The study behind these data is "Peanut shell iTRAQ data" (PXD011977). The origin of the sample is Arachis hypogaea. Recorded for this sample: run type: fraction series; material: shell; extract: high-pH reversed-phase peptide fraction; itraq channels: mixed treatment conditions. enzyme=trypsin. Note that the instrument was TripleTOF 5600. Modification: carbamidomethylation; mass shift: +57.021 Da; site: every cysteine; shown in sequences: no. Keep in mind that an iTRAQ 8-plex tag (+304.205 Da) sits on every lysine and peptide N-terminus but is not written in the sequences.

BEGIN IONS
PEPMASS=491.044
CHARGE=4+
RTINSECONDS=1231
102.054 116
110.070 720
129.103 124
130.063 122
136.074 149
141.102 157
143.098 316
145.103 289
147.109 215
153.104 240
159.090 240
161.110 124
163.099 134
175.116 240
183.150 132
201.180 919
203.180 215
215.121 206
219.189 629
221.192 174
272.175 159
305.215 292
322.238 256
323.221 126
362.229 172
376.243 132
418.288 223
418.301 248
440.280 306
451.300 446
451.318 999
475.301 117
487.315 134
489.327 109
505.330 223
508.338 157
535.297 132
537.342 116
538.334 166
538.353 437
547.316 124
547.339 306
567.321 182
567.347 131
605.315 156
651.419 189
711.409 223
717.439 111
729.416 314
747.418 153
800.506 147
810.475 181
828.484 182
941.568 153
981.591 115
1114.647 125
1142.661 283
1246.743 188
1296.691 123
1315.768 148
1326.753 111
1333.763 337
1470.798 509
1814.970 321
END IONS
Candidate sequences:
  SLHSVLSGGAPLSK (confident)
Elemental formula: C73[13C]14H149N23[15N]2O25
Theoretical neutral mass: 1960.1567 Da
Matched intensity: 29%
Bonds covered: 7 of 13
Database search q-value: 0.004
Peak assignments: 110.070 [imm(H)], 305.215 [cleaved tag], 451.318 [y(1)], 487.315 [b(2)-H2O], 505.330 [b(2)], 538.353 [y(2)], 567.347 [y(9)^2], 711.409 [b(4)-H2O], 729.416 [b(4)], 810.475 [b(5)-H2O], 828.484 [b(5)], 941.568 [b(6)], 1114.647 [a(9)], 1142.661 [b(9)]